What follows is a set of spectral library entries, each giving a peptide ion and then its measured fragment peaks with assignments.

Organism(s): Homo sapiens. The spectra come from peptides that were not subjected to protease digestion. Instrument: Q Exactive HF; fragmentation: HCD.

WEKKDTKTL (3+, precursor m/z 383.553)
  84.046 <91> imm(E-18)
  84.082 <458> imm(K-17)
  86.098 <738> imm(L/I)
  93.056 <188>
  102.056 <63> imm(E)
  104.072 <61>
  110.073 <219>
  122.082 <58>
  126.093 <95>
  129.104 <1000>
  130.066 <335>
  132.082 <536>
  132.103 <232> y1
  137.028 <87>
  150.093 <82>
  152.108 <55>
  154.088 <353>
  158.062 <463>
  159.093 <617> imm(W)
  170.062 <440>
  172.098 <181>
  181.074 <228>
  183.103 <526>
  184.075 <67>
  187.024 <76>
  196.146 <60>
  197.130 <137>
  204.051 <669>
  205.643 <128>
  206.047 <64>
  212.877 <71>
  212.890 <64>
  215.141 <81> y2-18
  223.157 <85>
  226.157 <57>
  230.152 <119>
  233.152 <191> y2
  240.136 <125>
  242.141 <240>
  251.152 <78>
  253.040 <80>
  259.110 <110>
  273.049 <58>
  324.124 <346>
  335.665 <56> b5-17^2+
  337.209 <75>
  340.117 <115>
  353.214 <69> y6^2+
  362.540 <110>
  377.876 <151> prec-17^3+
  391.202 <63>
  407.230 <73>
  407.737 <50>
  450.238 <61> b7-17^2+
  458.751 <55> b7^2+
  463.773 <51>
  472.778 <161> y8-18^2+
  478.782 <77>
  481.784 <72> y8^2+
  487.786 <87>
  509.773 <60>
  518.283 <68>
  577.324 <54> y5
  705.422 <62> y6
Match confidence: near certain

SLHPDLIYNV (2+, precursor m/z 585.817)
  84.046 <150>
  84.082 <280>
  86.098 <558> imm(L/I)
  87.045 <54>
  87.057 <212> imm(N)
  89.061 <222>
  101.072 <45>
  102.056 <33>
  110.061 <37>
  110.073 <293> imm(H)
  112.088 <38>
  113.061 <29>
  118.088 <156> y1
  120.082 <92>
  127.088 <33>
  129.103 <315>
  132.103 <34>
  133.087 <156>
  136.071 <31>
  136.077 <1000> imm(Y)
  141.103 <33>
  152.072 <37>
  169.098 <42>
  173.094 <84>
  177.114 <52>
  184.075 <75>
  186.125 <69>
  197.130 <29>
  198.078 <131>
  199.109 <29>
  201.125 <31> b2
  213.089 <38> int PD
  214.120 <40> y2-18
  215.105 <215> y2-17
  215.141 <68>
  215.230 <85>
  232.131 <216> y2
  233.094 <31>
  243.136 <47>
  261.089 <37>
  278.116 <175> int YN
  279.099 <56>
  320.174 <94> b3-18
  326.173 <116> int PDL
  332.163 <130>
  338.185 <393> b3
  378.169 <48> y3-17
  395.195 <36> y3
  411.263 <41>
  439.259 <48> int PDLI
  537.957 <37>
  544.336 <60>
  550.265 <106> b5
  568.278 <53>
  574.327 <31>
  576.323 <38>
  635.354 <65> a6
  663.351 <328> b6
  748.441 <80> a7
  776.437 <406> b7
  911.506 <38> a8
  939.497 <94> b8
  1053.543 <48> b9
  1054.536 <51> b9 M+1
Match confidence: near certain

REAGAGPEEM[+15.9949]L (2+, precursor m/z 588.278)
  84.046 <92> imm(E-18)
  84.082 <927>
  86.098 <396> imm(L/I)
  101.072 <54>
  102.056 <259> imm(E)
  110.073 <337>
  115.088 <66>
  120.082 <188>
  129.104 <1000>
  132.103 <99> y1
  136.063 <63>
  136.077 <80>
  141.104 <58>
  155.083 <71>
  157.110 <49>
  171.114 <73>
  183.151 <99>
  186.125 <46>
  187.110 <44>
  195.078 <62>
  197.130 <53>
  199.109 <54>
  200.141 <64>
  212.677 <265>
  213.089 <49>
  215.141 <230> y2-64
  226.121 <67> int AGP
  226.157 <93>
  227.105 <95>
  233.134 <81>
  240.136 <52>
  257.199 <44>
  259.077 <203>
  277.088 <137>
  279.140 <297> y2
  284.126 <45> int GPE
  286.153 <54> b2
  320.166 <58> b7^2+
  326.174 <49>
  356.147 <75> int PEE
  357.191 <77> b3
  384.689 <120> b8^2+
  388.120 <57>
  408.184 <71> y3
  413.169 <52> int GPEE
  414.211 <50> b4
  440.205 <63> b9-18^2+
  449.211 <120> b9^2+
  457.254 <84> a5
  485.251 <320> b5
  503.184 <54> int PEEM[+15.9949]
  514.274 <46> a6
  542.273 <571> b6
  547.273 <57>
  556.277 <487> prec-64^2+
  571.250 <63>
  740.371 <156> a8
  754.449 <47>
  768.370 <524> b8
  817.485 <48>
  869.418 <136> a9
  897.414 <442> b9
  998.462 <49>
  1044.444 <70> b10
Match confidence: near certain

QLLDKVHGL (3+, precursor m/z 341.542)
  72.082 <52> imm(V)
  73.048 <39>
  84.046 <105> imm(Q-17)
  84.082 <76> imm(K-17)
  86.098 <1000> imm(L/I)
  87.045 <50>
  88.041 <31> imm(D)
  89.061 <44>
  91.059 <68>
  101.072 <37> a1
  110.073 <130> imm(H)
  112.088 <34>
  113.061 <589>
  123.118 <56>
  129.067 <32>
  129.104 <130>
  131.071 <68>
  132.103 <98> y1
  133.087 <46>
  140.145 <74>
  143.095 <49>
  143.119 <76>
  154.088 <59>
  175.098 <60>
  177.114 <34>
  185.930 <30>
  189.125 <89> y2
  196.146 <83>
  197.130 <265>
  199.182 <29>
  202.109 <48>
  203.940 <50>
  204.940 <35>
  213.100 <40>
  213.181 <40>
  219.124 <32>
  224.141 <73> b2-18
  225.125 <27> b2-17
  226.120 <27>
  229.120 <33>
  237.137 <64>
  268.665 <43> y5-17^2+
  269.211 <29>
  270.195 <64>
  277.179 <50> y5^2+
  307.178 <46>
  313.237 <414>
  322.985 <52>
  323.222 <32>
  323.875 <53>
  323.999 <31>
  325.189 <36>
  326.185 <157> y3
  334.693 <142> y6^2+
  335.537 <86> prec-18^3+
  359.031 <401>
  391.235 <126> y7^2+
  408.744 <30> b7-18^2+
  425.254 <59> y4
  446.260 <45> b8^2+
  452.255 <39> b4-18
  480.261 <41> int DKVH
  553.351 <47> y5
  668.378 <92> y6
Match confidence: near certain

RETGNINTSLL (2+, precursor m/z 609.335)
  84.046 <53> imm(E-18)
  84.082 <196>
  86.098 <1000> imm(L/I)
  87.057 <122> imm(N)
  101.072 <26>
  102.056 <47> imm(E)
  110.073 <110>
  120.082 <121>
  129.104 <261>
  132.103 <135> y1
  136.077 <64>
  167.057 <58>
  171.078 <41>
  173.130 <109> int SL-28
  198.089 <51> int NT-18
  199.182 <26>
  201.125 <114> int SL
  213.091 <28>
  214.626 <52>
  216.100 <49> int NT
  221.086 <60>
  225.045 <39>
  228.136 <46> int NI
  239.097 <97>
  241.095 <26>
  243.136 <30>
  245.188 <179> y2
  267.111 <62>
  281.054 <27>
  285.012 <38>
  285.122 <31>
  299.064 <87>
  313.669 <39>
  336.180 <44> b6^2+
  355.073 <380>
  384.689 <35> b7-17^2+
  389.149 <53>
  393.202 <63> b7^2+
  407.159 <33>
  415.040 <39>
  418.999 <32>
  434.722 <138> b8-18^2+
  443.727 <114> b8^2+
  447.715 <37>
  455.726 <27>
  456.224 <47>
  460.227 <65>
  460.720 <97>
  469.232 <225>
  469.728 <130>
  478.237 <94> b9-18^2+
  558.268 <217> b5
  626.828 <37>
  643.359 <100> a6
  671.352 <249> b6
  785.397 <125> b7
  858.449 <28> a8
  868.433 <29> b8-18
  886.444 <44> b8
  945.481 <46> a9
  955.468 <249> b9-18
  973.477 <181> b9
  1058.566 <31> a10
  1086.558 <43> b10
Match confidence: near certain

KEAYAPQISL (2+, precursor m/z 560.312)
  84.046 <99> imm(E-18)
  84.082 <332> imm(K-17)
  86.098 <1000> imm(L/I)
  89.061 <167>
  99.045 <46>
  101.072 <95> imm(Q)
  102.056 <58> imm(E)
  110.073 <68>
  111.045 <43>
  115.088 <104>
  120.082 <116>
  123.118 <162>
  129.103 <558>
  132.103 <275> y1
  133.087 <171>
  136.077 <121> imm(Y)
  143.119 <295>
  145.051 <46>
  155.071 <49>
  155.119 <53>
  171.114 <100>
  173.130 <138>
  177.114 <73>
  183.151 <35>
  187.146 <73>
  197.130 <40>
  199.098 <57>
  201.125 <194> y2-18
  202.109 <103>
  212.068 <36>
  214.501 <63>
  215.141 <36>
  216.125 <342>
  217.109 <35>
  219.136 <406> y2
  226.121 <238>
  229.095 <240>
  229.120 <34>
  240.137 <43> b2-18
  243.136 <48>
  258.147 <39> b2
  297.158 <37> int APQ
  306.121 <35>
  329.185 <50> b3
  330.673 <34> b6^2+
  339.187 <45>
  339.208 <53> int PQI
  342.181 <91>
  346.152 <421>
  360.169 <60>
  394.702 <38> b7^2+
  426.238 <40> int PQIS
  492.249 <44> b4
  523.902 <34>
  541.913 <71>
  557.333 <34> y5
  563.287 <292> b5
  660.340 <45> b6
  677.365 <40>
  760.391 <49>
  788.399 <284> b7
  873.480 <38> a8
  901.484 <48> b8
  948.543 <53>
Match confidence: near certain